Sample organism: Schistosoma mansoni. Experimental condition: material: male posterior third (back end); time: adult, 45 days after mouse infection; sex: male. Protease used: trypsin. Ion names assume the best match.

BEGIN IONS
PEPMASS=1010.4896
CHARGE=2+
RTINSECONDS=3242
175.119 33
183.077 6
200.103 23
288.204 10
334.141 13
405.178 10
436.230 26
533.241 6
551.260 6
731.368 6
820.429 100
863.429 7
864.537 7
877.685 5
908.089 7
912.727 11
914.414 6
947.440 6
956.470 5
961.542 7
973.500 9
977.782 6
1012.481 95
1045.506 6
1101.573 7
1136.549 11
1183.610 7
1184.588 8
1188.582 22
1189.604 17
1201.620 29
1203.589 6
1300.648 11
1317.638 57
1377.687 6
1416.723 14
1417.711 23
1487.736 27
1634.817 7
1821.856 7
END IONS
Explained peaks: 175.119 y1 +R; 288.204 y2 +I; 731.368 y6; 973.500 y8 +NK; 1101.573 y9 +Q; 1188.582 y10 +S; 1317.638 y11 +E; 1416.723 y12 +V; 1487.736 y13 +A; 1634.817 y14 +F; 200.103 b2 +AQ; 533.241 b5 +ADF; 956.470 y8-NH3; 183.077 b2-NH3; 914.414 b17-H2O^2+; 334.141 int ADF; 405.178 int ADFA
Assignment: AQADFAVESQNKNEEAIR, 99%
Modified residues: none | Molecular formula: C84H134N26O32 | Error: -0.5 ppm | Matched intensity: 39% | Bond coverage: 11 of 17 | Organism: Schistosoma mansoni